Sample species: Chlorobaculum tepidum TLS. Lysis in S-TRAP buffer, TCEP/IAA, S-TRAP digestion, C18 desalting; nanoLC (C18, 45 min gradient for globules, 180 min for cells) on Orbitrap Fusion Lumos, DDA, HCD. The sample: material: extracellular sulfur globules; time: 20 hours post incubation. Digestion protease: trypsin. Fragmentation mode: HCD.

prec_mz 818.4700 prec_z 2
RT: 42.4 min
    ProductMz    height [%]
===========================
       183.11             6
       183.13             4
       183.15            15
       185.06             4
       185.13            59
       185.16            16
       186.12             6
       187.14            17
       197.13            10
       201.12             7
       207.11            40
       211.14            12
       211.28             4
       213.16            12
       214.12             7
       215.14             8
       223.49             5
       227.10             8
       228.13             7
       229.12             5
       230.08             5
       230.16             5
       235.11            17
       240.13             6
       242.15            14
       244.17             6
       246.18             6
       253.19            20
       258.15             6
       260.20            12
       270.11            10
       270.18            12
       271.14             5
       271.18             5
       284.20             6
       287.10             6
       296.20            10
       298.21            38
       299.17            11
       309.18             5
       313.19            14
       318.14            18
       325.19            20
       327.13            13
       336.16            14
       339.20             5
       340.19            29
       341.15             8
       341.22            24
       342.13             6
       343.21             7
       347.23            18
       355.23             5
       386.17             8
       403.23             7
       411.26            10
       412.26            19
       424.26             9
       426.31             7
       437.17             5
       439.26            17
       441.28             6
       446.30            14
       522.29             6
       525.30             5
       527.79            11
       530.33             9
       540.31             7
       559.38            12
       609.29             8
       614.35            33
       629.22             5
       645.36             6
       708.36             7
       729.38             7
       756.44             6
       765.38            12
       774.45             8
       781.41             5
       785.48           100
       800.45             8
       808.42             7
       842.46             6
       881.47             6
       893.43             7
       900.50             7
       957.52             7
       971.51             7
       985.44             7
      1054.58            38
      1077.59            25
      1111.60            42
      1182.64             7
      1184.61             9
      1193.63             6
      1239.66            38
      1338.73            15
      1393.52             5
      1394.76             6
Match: IAIVGAGPGDPELVTVK
Match confidence: very high, 99%
Modified residues: none
Formula: C74H126N18O23
Calculated monoisotopic mass: 1634.9243 Da
Share of listed intensity explained: 44%
Bonds covered: 13 of 16
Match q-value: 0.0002
Source protein: Precorrin-4 C11-methyltransferase/cobalamin biosynthesis protein (cbiGF, Q8KFE2)
Observed mass: 1634.925 Da
Ion assignments:
185.13 b2
228.13 internal VGA
246.18 y2
270.11 internal PGD
270.18 internal IVG
284.20 internal AIV
298.21 b3
327.13 internal GPGD
340.19 internal PEL
341.22 internal AIVG
342.13 internal DPE
347.23 y3
439.26 internal PELV
446.30 y4
527.79 y10++
540.31 internal PELVT
559.38 y5
609.29 internal PGDPEL
785.48 y7
900.50 y8
957.52 y9
1054.58 y10
1111.60 y11
1182.64 y12
1239.66 y13
1338.73 y14